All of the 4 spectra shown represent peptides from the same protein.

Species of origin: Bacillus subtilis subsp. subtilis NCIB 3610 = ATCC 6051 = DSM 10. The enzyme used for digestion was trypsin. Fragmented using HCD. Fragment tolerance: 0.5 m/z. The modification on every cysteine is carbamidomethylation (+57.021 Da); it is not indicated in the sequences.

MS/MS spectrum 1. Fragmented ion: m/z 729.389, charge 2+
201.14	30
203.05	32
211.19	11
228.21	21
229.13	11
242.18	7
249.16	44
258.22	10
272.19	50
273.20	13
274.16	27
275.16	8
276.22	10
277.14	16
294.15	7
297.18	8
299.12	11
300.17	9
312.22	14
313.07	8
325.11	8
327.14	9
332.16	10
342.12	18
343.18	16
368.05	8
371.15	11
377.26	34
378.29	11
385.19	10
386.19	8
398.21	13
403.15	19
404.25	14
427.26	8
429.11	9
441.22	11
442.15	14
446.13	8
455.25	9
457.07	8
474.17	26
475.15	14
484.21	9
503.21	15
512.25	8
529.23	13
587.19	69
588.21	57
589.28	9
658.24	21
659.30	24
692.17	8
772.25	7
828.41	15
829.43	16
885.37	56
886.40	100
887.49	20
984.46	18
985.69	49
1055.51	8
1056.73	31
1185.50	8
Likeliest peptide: AMAEAVGGLAPITEK [confident, 99%]
Ions assigned: y2 at 276.22, y3 at 377.26, y5 at 587.19, y6 at 658.24, y8 at 828.41, y9 at 885.37, y10 at 984.46, y11 at 1055.51, b2 at 203.05, b3 at 274.16, b4 at 403.15, b5 at 474.17, b4-H2O at 385.19, a5 at 446.13, a9 at 772.25, y3 13C at 378.29

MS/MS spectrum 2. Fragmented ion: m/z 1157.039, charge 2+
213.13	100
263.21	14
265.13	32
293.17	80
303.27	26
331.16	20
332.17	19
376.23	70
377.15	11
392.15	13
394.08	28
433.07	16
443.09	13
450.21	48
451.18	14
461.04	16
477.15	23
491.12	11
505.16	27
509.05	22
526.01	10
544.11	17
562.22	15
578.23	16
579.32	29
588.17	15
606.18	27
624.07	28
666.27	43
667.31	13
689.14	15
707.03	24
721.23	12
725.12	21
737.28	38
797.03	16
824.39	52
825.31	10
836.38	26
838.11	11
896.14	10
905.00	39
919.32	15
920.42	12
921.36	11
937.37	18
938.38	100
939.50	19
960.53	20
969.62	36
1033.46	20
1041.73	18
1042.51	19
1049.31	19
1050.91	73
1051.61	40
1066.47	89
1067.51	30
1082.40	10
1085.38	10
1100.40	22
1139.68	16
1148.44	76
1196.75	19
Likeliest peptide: LVYETDDTYFQNSASEFRK [confident, 99%]
Ions assigned: y2 at 303.27, y3 at 450.21, y4 at 579.32, y5 at 666.27, y6 at 737.28, y7 at 824.39, y8 at 938.38, y9 at 1066.47, y13++ at 797.03, y15++ at 905.00, y16++ at 969.62, y17++ at 1050.91, b2 at 213.13, b3 at 376.23, b4 at 505.16, b5 at 606.18, b6 at 721.23, b7 at 836.38, b8 at 937.37, b9 at 1100.40, y4-NH3 at 562.22, b5-H2O at 588.17, b8-H2O at 919.32, b9-H2O at 1082.40, a4 at 477.15, a5 at 578.23, precursor-H2O++ at 1148.44, b3 13C at 377.15, y3 13C at 451.18, y5 13C at 667.31, y7 13C at 825.31, y8 13C at 939.50, y9 13C at 1067.51

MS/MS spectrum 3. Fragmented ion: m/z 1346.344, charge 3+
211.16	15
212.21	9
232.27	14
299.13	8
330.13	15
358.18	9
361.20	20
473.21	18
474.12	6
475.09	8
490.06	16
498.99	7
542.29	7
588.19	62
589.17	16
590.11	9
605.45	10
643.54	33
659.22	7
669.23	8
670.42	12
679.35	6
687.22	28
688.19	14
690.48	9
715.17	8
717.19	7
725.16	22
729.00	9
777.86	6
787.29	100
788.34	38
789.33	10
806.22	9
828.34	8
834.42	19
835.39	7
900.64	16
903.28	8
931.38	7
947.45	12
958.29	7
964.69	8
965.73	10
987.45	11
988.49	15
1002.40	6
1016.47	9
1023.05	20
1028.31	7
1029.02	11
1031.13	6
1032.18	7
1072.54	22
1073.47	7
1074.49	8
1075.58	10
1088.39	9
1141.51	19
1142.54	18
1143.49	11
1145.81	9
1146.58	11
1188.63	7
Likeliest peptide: LGPYHM[Oxidation]IEALSEVPIFDDVFLSVYPNSSLPSLEEGR [probable, 90%]
Ions assigned: y2 at 232.27, y3 at 361.20, y4 at 490.06, y6 at 690.48, y7 at 787.29, y8 at 900.64, y9 at 987.45, y10 at 1074.49, y11 at 1188.63, y12++ at 643.54, b6 at 715.17, b6++ at 358.18, b7 at 828.34, b9 at 1028.31, b10 at 1141.51, b12++ at 679.35, b13++ at 729.00, b20++ at 1145.81, y4-NH3 at 473.21, y4-NH3 13C at 474.12, y7 13C at 788.34

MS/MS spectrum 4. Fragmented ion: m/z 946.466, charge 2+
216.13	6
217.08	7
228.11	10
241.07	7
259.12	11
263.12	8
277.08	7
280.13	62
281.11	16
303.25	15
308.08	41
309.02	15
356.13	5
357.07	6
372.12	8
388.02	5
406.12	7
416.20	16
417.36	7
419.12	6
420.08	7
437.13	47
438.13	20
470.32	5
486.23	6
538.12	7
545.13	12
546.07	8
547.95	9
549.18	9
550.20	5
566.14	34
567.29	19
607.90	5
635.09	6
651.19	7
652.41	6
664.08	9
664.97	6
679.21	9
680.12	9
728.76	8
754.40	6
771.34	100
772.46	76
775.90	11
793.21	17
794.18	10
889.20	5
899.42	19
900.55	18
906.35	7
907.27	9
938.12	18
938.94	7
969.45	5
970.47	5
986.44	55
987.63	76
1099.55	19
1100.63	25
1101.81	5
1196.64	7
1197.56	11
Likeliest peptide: CFEELNISKPEEIQR [confident, 99%]
Ions assigned: y2 at 303.25, y3 at 416.20, y4 at 545.13, y6 at 771.34, y7 at 899.42, y8 at 986.44, y9 at 1099.55, y11++ at 664.08, b2 at 308.08, b3 at 437.13, b4 at 566.14, b5 at 679.21, b6 at 793.21, b7 at 906.35, y6-NH3 at 754.40, y8-NH3 at 969.45, y10-NH3 at 1196.64, b3-H2O at 419.12, b3-NH3 at 420.08, a2 at 280.13, a4 at 538.12, a5 at 651.19, b6 13C at 794.18

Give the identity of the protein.
Bifunctional homocysteine S-methyltransferase/5,10-methylenetetrahydrofolate reductase (yitJ, O06745).

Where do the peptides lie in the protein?
CFEELNISKPEEIQR (30-44), LGPYHMIEALSEVPIFDDVFLSVYPNSSLPSLEEGR (202-237), LVYETDDTYFQNSASEFRK (238-256), AMAEAVGGLAPITEK (275-289).

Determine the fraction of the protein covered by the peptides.
Of the 612 residues in the protein, the peptides cover 85, or 14%.